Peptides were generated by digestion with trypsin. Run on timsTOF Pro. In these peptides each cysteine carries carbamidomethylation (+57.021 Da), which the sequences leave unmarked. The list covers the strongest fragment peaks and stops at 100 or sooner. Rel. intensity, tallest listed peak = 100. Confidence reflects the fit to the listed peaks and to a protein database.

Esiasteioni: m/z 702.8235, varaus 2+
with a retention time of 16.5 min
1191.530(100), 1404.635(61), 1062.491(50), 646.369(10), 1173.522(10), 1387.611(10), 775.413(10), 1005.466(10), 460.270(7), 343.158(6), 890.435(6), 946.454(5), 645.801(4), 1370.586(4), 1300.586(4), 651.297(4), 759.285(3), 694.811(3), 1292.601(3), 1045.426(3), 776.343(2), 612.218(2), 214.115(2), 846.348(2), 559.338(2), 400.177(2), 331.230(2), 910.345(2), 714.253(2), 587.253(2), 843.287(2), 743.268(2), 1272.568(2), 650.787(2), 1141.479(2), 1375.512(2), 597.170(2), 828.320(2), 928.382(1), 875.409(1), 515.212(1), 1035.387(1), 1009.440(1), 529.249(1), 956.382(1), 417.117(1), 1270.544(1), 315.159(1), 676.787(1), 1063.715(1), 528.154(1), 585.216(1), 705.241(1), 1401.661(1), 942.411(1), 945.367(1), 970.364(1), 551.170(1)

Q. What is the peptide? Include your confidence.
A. {"NVEGDDESVELAK": "near certain"}

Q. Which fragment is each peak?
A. y(11) (1191.530), precursor (1404.635), y(10) (1062.491), y(6) (646.369), y(11)-18 (1173.522), y(7) (775.413), y(9) (1005.466), y(4) (460.270), b(3) (343.158), y(8) (890.435), y(12)^2+ (645.801), b(7) (759.285), b(6)-18 (612.218), b(2) (214.115), y(5) (559.338), b(4) (400.177), y(3) (331.230), y(11)-18^2+ (587.253), y(12)-18 (1272.568), b(5) (515.212), a(3) (315.159), b(9) (945.367)

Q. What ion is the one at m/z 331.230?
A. mz=331.230; ion=y(3); description=the last 3 residues (LAK), charge 1+

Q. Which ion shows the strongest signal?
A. m/z 1191.530 is identified as y(11), representing the last 11 residues (EGDDESVELAK), charge 1+.